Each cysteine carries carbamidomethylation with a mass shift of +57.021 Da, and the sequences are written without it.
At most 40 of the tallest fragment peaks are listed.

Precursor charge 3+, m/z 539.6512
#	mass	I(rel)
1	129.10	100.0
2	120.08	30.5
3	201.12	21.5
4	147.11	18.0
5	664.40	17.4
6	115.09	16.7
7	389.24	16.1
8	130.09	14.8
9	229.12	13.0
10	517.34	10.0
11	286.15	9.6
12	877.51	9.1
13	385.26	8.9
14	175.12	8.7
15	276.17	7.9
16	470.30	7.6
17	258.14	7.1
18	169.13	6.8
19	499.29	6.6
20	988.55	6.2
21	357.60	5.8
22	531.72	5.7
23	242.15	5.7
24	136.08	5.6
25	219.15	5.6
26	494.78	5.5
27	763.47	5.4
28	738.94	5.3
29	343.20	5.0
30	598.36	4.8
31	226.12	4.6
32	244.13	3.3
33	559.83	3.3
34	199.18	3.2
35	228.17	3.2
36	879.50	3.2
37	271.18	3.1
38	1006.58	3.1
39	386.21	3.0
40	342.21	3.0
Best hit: [Carbamyl]-VKDILQNVFKLEK
Confidence in the match: almost certain, 99%
Runners-up: none
Share of listed intensity explained: 79%
Protein: ATP-dependent DNA helicase Q1 (RECQL, P46063)
Protein's organism: Homo sapiens
Fragment matches: 147.11: y(1) | 389.24: y(3) | 517.34: y(4) | 664.40: y(5) | 763.47: y(6) | 877.51: y(7) | 559.83: y(9)++ | 271.18: b(2) | 386.21: b(3) | 499.29: b(4) | 129.10: y(1)-H2O | 130.09: y(1)-NH3 | 258.14: y(2)-H2O | 988.55: y(8)-NH3 | 494.78: y(8)-NH3++ | 115.09: a(1) | 201.12: internal DI-CO | 229.12: internal DI | 242.15: internal LQ | 244.13: internal KD | 276.17: internal FK | 342.21: internal DIL | 470.30: internal KDIL | 120.08: Imm-F

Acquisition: In terms of species, the sample is from Homo sapiens. Experimental condition: material: lung tissue; clinical group: lung squamous cell carcinoma tumor; method: label-free LC-MS/MS, Q Exactive, basic reversed-phase fractionation; fraction: bRPLC fraction 02. The proteins were cleaved with trypsin. Fragmentation technique: HCD.